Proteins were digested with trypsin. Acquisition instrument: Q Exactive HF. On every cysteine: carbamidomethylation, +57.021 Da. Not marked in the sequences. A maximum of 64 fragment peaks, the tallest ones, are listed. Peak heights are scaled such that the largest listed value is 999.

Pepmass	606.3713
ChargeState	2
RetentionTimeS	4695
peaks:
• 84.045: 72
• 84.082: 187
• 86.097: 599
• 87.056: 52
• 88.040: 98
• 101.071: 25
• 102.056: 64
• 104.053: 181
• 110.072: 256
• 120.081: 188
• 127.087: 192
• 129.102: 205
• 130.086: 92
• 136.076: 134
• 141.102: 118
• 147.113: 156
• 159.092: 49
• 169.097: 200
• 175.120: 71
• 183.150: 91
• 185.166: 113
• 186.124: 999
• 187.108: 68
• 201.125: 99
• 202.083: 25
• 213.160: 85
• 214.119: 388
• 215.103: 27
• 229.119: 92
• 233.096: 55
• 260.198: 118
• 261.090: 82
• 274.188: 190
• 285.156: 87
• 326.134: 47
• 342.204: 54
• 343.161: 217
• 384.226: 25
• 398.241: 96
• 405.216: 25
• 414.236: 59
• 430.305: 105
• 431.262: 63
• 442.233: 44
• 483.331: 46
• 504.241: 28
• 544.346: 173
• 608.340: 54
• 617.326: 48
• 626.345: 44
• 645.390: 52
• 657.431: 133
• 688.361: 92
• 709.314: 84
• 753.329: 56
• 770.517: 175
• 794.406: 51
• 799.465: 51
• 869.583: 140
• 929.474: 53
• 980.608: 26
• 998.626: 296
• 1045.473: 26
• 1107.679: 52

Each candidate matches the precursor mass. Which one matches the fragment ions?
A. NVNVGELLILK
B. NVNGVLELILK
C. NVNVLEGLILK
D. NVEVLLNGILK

Answer: D
Ion matches (b and y): 4 for A, 4 for B, 4 for C and 11 for D.

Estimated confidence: 0.99
Explained peaks:
84.045  E-H2O immonium
84.082  K-NH3 immonium
86.097  L/I immonium
87.056  a1
102.056  E immonium
129.102  y1-H2O
130.086  y1-NH3
147.113  y1
185.166  int. VL-CO
186.124  a2
201.125  int. VE-CO
213.160  int. VL
214.119  b2
229.119  int. VE
260.198  y2
285.156  int. LNG
326.134  b3-NH3
342.204  int. EVL
343.161  b3
398.241  int. LLNG
414.236  a4
430.305  y4
442.233  b4
544.346  y5
657.431  y6
770.517  y7
869.583  y8
980.608  y9-H2O
998.626  y9